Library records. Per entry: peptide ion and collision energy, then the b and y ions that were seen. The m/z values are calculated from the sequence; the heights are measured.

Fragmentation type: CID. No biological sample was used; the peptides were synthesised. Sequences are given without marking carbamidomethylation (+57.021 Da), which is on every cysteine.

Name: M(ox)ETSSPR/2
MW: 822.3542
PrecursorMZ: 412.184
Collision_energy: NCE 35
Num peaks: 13
175.119 400 y1
272.172 773 y2
274.145 74 y5^2
277.085 775 b2
338.667 104 y6^2
359.204 442 y3
378.133 370 b3
446.236 551 y4
465.165 123 b4
547.283 999 y5
552.197 263 b5
649.250 185 b6
676.326 157 y6

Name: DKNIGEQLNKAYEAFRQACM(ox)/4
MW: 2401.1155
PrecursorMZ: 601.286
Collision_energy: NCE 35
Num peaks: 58
236.132 7 b4^2
244.129 50 b2
326.084 516 y2
329.164 20 b6^2
341.144 27 y5^2
358.172 22 b3
380.872 7 b10^3
393.193 25 b7^2
397.121 113 y3
404.551 8 b11^3
414.678 124 y6^2
450.197 202 y7^2
458.905 29 b12^3
464.213 11 y11^3
471.256 71 b4
501.919 202 b13^3
502.227 202 y12^3
506.757 35 b9^2
514.718 30 y8^2
525.180 229 y4
525.599 229 b14^3
528.278 69 b5
574.621 435 b15^3
582.608 161 y14^3
596.250 1 y9^2
606.323 107 b11^2
625.622 17 y15^3
631.768 26 y10^2
657.320 62 b6
669.341 264 b17^3
681.281 797 y5
682.324 151 y17^3
687.854 383 b12^2
695.816 23 y11^2
720.338 43 y18^3
752.376 999 b13^2
752.837 999 y12^2
763.037 22 y19^3
785.379 49 b7
787.894 664 b14^2
809.379 143 y13^2
828.349 280 y6
861.428 98 b15^2
873.409 44 y14^2
898.463 25 b8
899.386 122 y7
939.479 48 b16^2
966.441 14 y16^2
1003.508 30 b17^2
1012.506 26 b9
1022.983 1 y17^2
1028.429 17 y8
1039.027 49 b18^2
1140.601 3 b10
1191.492 2 y9
1211.638 3 b11
1262.529 1 y10
1374.701 1 b12

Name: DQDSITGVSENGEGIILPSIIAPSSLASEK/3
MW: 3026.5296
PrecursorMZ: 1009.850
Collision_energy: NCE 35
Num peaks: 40
359.120 8 b3
363.187 24 y3
409.716 21 y8^2
434.225 19 y4
445.235 7 y9^2
446.152 12 b4
547.309 13 y5
558.319 4 y11^2
559.236 21 b5
634.341 20 y6
650.361 577 y13^2
660.284 47 b6
706.903 196 y14^2
717.305 8 b7
721.373 30 y7
763.445 61 y15^2
816.373 647 b8
818.425 999 y8
848.498 36 y17^2
889.463 760 y9
903.405 129 b9
998.552 52 y20^2
1002.547 617 y10
1032.448 55 b10
1115.631 79 y11
1146.491 26 b11
1156.123 7 y23^2
1184.634 47 y24^2
1202.663 90 y12
1203.512 31 b12
1299.715 830 y13
1332.555 78 b13
1389.576 28 b14
1392.729 19 y28^2
1412.800 108 y14
1502.661 112 b15
1525.884 47 y15
1615.745 349 b16
1728.829 478 b17
1912.913 2 b19

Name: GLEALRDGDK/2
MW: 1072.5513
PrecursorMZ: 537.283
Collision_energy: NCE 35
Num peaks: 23
171.113 121 b2
262.140 40 y2
300.155 78 b3
319.161 650 y3
352.190 7 y6^2
371.193 77 b4
378.206 3 b7^2
387.709 277 y7^2
406.717 2 b8^2
434.188 164 y4
452.230 609 y8^2
464.230 8 b9^2
484.277 35 b5
508.772 115 y9^2
590.289 254 y5
640.378 151 b6
703.373 317 y6
755.405 999 b7
774.410 477 y7
812.426 73 b8
903.453 355 y8
927.453 569 b9
1016.537 1 y9

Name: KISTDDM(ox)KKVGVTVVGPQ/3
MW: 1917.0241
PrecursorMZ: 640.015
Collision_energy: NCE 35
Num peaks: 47
242.186 7 b2
244.129 179 y2
273.150 2 b5^2
301.151 189 y3
329.218 5 b3
330.664 2 b6^2
400.219 85 y4
404.181 3 b7^2
430.266 2 b4
468.229 2 b8^2
492.298 9 y10^2
499.287 12 y5
532.276 25 b9^2
545.293 37 b5
556.345 7 y11^2
581.810 22 b10^2
600.335 42 y6
610.321 17 b11^2
629.863 43 y12^2
659.855 54 b12^2
660.320 139 b6
687.376 46 y13^2
699.404 5 y7
710.379 27 b13^2
744.890 4 y14^2
756.425 19 y8
759.913 380 b14^2
795.414 40 y15^2
807.355 41 b7
809.448 999 b15^2
837.958 834 b16^2
838.930 429 y16^2
855.493 17 y9
886.485 132 b17^2
895.472 298 y17^2
935.450 9 b8
983.588 5 y10
1063.545 3 b9
1111.683 1 y11
1162.614 4 b10
1219.635 3 b11
1258.719 1 y12
1318.703 3 b12
1373.746 1 y13
1419.751 1 b13
1488.773 1 y14
1518.820 1 b14

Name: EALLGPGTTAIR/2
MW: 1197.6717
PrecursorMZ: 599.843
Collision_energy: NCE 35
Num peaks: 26
175.119 30 y1
201.087 46 b2
288.203 36 y2
314.171 222 b3
358.208 29 y7^2
359.240 46 y3
386.719 37 y8^2
427.255 245 b4
443.261 168 y9^2
460.288 46 y4
484.277 206 b5
499.803 184 y10^2
535.322 110 y11^2
561.336 43 y5
581.329 525 b6
618.357 25 y6
638.351 14 b7
715.410 558 y7
739.398 25 b8
772.431 999 y8
840.446 31 b9
885.515 217 y9
911.483 40 b10
998.599 33 y10
1024.567 50 b11
1069.636 47 y11

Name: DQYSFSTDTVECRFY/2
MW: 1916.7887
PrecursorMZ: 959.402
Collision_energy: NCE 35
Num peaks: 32
329.150 34 y2
407.156 75 b3
485.251 162 y3
494.188 56 b4
545.237 7 y8^2
639.277 7 y10^2
641.257 55 b5
645.281 460 y4
712.811 19 y11^2
728.289 66 b6
756.327 49 y12^2
774.324 999 y5
795.330 123 b13^2
829.336 80 b7
837.859 263 y13^2
868.865 653 b14^2
873.392 217 y6
901.888 36 y14^2
944.363 45 b8
974.440 253 y7
1045.411 106 b9
1089.467 284 y8
1144.479 231 b10
1190.515 284 y9
1273.522 152 b11
1277.547 670 y10
1424.615 238 y11
1433.553 79 b12
1511.647 268 y12
1589.654 122 b13
1674.710 72 y13
1736.722 4 b14

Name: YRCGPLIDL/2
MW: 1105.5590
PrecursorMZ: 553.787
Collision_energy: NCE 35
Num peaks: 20
247.129 336 y2
269.116 1 b4^2
317.642 4 b5^2
320.172 76 b2
360.213 82 y3
374.184 49 b6^2
430.726 301 b7^2
472.255 1 y8^2
473.297 8 y4
480.202 20 b3
488.239 999 b8^2
537.224 43 b4
570.350 23 y5
627.371 8 y6
634.277 8 b5
747.361 258 b6
787.402 69 y7
860.445 762 b7
943.503 3 y8
975.472 65 b8